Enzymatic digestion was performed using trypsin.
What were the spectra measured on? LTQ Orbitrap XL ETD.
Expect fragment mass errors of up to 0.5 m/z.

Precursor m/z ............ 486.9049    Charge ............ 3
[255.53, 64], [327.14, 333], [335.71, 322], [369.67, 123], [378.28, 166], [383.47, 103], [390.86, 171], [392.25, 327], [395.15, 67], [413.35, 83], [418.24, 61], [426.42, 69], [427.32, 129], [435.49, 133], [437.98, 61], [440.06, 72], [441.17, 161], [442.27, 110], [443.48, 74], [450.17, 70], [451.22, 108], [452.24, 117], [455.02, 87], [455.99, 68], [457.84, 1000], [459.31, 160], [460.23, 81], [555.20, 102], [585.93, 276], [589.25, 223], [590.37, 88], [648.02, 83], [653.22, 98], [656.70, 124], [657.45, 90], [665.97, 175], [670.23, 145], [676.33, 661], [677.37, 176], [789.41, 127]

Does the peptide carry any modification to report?
Yes, namely carbamidomethylation on C3.

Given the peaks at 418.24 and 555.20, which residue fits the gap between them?
A residue mass of 137.06, that of histidine (H), matches the observed gap of 136.96.

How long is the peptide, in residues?
Residues: 12.

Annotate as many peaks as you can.
| m/z | ion |
|---|---|
| 589.25 | y5 |
| 676.33 | y6 |
| 789.41 | y7 |
| 395.15 | y7++ |
| 665.97 | y11++ |
| 418.24 | b3 |
| 555.20 | b4 |
| 670.23 | b5 |
| 335.71 | b5++ |
| 392.25 | b6++ |
| 653.22 | b5-NH3 |
| 656.70 | b11++ or y11-H2O++ |
| 590.37 | y5 M+1 |
| 677.37 | y6 M+1 |

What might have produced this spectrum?
KEC[Carbamidomethyl]HDLSINNTK
Reliability: 99%

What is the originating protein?
RNA helicase (TCDM_07268, V5BEY7), residues 318 to 329.

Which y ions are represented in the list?
y5, y6, y7 and y11.

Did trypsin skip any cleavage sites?
Number missed: 1, directly after K1.

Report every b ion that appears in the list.
b3, b4, b5 and b6.